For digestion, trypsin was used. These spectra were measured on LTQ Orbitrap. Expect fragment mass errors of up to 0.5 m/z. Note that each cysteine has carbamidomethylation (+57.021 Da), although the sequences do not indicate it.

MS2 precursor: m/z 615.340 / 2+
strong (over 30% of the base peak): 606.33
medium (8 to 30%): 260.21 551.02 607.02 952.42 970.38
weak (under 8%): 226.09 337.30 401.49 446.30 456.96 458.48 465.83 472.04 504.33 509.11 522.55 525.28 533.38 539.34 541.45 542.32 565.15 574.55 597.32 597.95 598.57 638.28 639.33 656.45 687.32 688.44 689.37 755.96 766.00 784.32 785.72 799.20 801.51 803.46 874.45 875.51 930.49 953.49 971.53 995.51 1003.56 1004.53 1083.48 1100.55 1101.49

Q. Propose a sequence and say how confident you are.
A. EGLENLKGELK - 0.99

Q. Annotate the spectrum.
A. 260.21 y2, 446.30 y4, 687.32 y6, 801.51 y7, 930.49 y8, 522.55 y9²⁺, 1100.55 y10, 551.02 y10²⁺, 970.38 b9, 638.28 b6-H2O, 952.42 b9-H2O, 606.33 p-H2O²⁺, 971.53 b9+i, 1101.49 y10+i

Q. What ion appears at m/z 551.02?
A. m/z: 551.02 | Ion: y10²⁺ | Description: the last 10 residues (GLENLKGELK), charge 2+

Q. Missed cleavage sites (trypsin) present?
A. Missed cleavages: 1; C-terminal to K7.

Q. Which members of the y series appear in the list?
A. y2, y4, y6, y7, y8, y9 and y10.